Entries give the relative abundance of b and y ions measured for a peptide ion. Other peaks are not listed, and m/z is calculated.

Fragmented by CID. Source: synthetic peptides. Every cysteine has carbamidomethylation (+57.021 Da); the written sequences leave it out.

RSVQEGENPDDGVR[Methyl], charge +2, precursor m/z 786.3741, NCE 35
343.2088 1 (b3+); 345.2245 77 (y3+); 460.2514 36 (y4+); 471.2674 2 (b4+); 575.2784 4 (y5+); 600.3100 19 (b5+); 642.7762 2 (b12++); 657.3315 13 (b6+);
672.3311 6 (y6+); 900.4170 14 (b8+); 972.4381 13 (y9+); 1101.4807 1 (y10+); 1112.4967 56 (b10+); 1227.5237 100 (b11+); 1229.5393 3 (y11+); 1284.5450 4 (b12+);
1328.6077 1 (y12+); 1383.6135 8 (b13+); 1415.6398 2 (y13+)

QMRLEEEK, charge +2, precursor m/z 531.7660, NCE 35
276.1554 40 (y2+); 394.1920 2 (b6++); 402.2165 2 (y6++); 405.1980 9 (y3+); 416.2075 4 (b3+); 458.7133 15 (b7++); 467.7368 3 (y7++); 647.3246 6 (y5+);
658.3341 25 (b5+); 787.3767 100 (b6+); 803.4258 4 (y6+); 916.4193 42 (b7+); 934.4662 9 (y7+)

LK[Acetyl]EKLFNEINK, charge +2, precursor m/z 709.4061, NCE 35
261.1557 31 (y2+); 284.1969 33 (b2+); 327.7129 2 (b5++); 374.2398 19 (y3+); 401.2471 1 (b6++); 413.2395 35 (b3+); 458.2686 3 (b7++); 503.2824 15 (y4+);
522.7899 10 (b8++); 541.3344 13 (b4+); 567.8113 6 (y9++); 579.3319 24 (b9++); 617.3253 32 (y5+); 636.3533 24 (b10++); 652.8641 58 (y10++); 654.4185 35 (b5+);
764.3937 64 (y6+); 801.4869 26 (b6+); 877.4778 81 (y7+); 915.5298 17 (b7+); 1005.5728 55 (y8+); 1044.5724 45 (b8+); 1134.6154 100 (y9+); 1157.6565 71 (b9+);
1271.6995 30 (b10+)

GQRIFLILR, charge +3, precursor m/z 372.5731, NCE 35
175.1190 4 (y1+); 186.0873 3 (b2+); 201.1472 12 (y3++); 228.1399 3 (b4++); 257.6892 18 (y4++); 288.2030 100 (y2+); 301.6741 37 (b5++); 331.2234 7 (y5++);
342.1884 3 (b3+); 358.2161 57 (b6++); 401.2871 98 (y3+); 414.7581 17 (b7++); 455.2725 7 (b4+); 465.8160 18 (y7++); 471.3002 3 (b8++); 514.3712 46 (y4+);
602.3409 12 (b5+); 661.4396 7 (y5+); 715.4250 9 (b6+)

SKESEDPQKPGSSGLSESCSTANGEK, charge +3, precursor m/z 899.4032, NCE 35
333.1768 1 (y3+); 345.1768 3 (b3+); 432.2089 1 (b4+); 447.2198 2 (y4+); 518.2569 2 (y5+); 561.2515 4 (b5+); 592.2831 2 (b11++); 619.3046 3 (y6+);
670.2933 2 (y13++); 676.2784 40 (b6+); 679.3151 2 (b13++); 706.3366 4 (y7+); 707.8259 2 (b14++); 764.3679 7 (b15++); 773.3312 1 (b7+); 807.8839 4 (b16++);
834.3625 45 (y17++); 866.3672 8 (y8+); 872.4052 7 (b17++); 915.9213 1 (b18++); 953.3993 13 (y9+); 962.4393 1 (y19++); 995.9366 3 (b19++); 1010.9656 100 (y20++);
1029.4847 14 (b9+); 1068.4791 10 (y21++); 1082.4419 7 (y10+); 1125.4950 3 (b22++); 1133.0004 3 (y22++); 1169.4739 14 (y11+); 1176.5165 12 (y23++); 1182.5165 2 (b23++);
1183.5590 2 (b11+); 1241.0377 16 (y24++); 1270.5909 1 (b12+); 1275.5485 5 (b25++); 1282.5580 2 (y12+); 1339.5795 3 (y13+); 1426.6115 1 (y14+); 1513.6434 1 (y15+);
1667.7178 6 (y17+)

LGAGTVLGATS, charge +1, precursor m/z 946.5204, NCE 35
448.2402 6 (y5+); 499.2875 10 (b6+); 547.3086 6 (y6+); 612.3715 18 (b7+); 648.3563 3 (y7+); 669.3930 10 (b8+); 705.3777 4 (y8+); 740.4301 28 (b9+);
776.4149 8 (y9+); 833.4363 3 (y10+); 841.4778 100 (b10+)

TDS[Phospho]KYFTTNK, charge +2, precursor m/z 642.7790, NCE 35
217.0819 8 (b2+); 261.1557 14 (y2+); 362.2034 27 (y3+); 384.0803 8 (b3+); 387.1951 2 (y6++); 411.6571 2 (b6++); 451.2425 25 (y7++); 462.1810 1 (b7++);
463.2511 65 (y4+); 512.1752 15 (b4+); 534.7417 78 (y8++); 592.2552 11 (y9++); 610.3195 85 (y5+); 675.2385 23 (b5+); 773.3828 100 (y6+); 822.3069 17 (b6+);
901.4778 39 (y7+); 923.3546 9 (b7+); 1024.4023 7 (b8+); 1068.4762 5 (y8+); 1138.4452 6 (b9+)

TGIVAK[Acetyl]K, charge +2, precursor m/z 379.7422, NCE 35
147.1128 4 (y1+); 159.0764 10 (b2+); 244.1656 6 (y4++); 272.1605 37 (b3+); 300.7076 18 (y5++); 317.2183 5 (y2+); 329.2183 1 (y6++); 371.2289 35 (b4+);
388.2554 33 (y3+); 442.2660 2 (b5+); 487.3239 100 (y4+); 600.4079 23 (y5+); 612.3715 4 (b6+); 657.4294 5 (y6+)

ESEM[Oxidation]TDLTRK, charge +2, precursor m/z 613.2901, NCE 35
303.2139 10 (y2+); 404.2616 20 (y3+); 440.7315 30 (y7++); 505.2528 40 (y8++); 517.3456 100 (y4+); 540.2373 10 (b9++); 548.7688 80 (y9++); 594.2076 20 (b5+);
632.3726 30 (y5+); 709.2345 20 (b6+); 733.4203 40 (y6+); 880.4557 30 (y7+); 1079.4674 20 (b9+)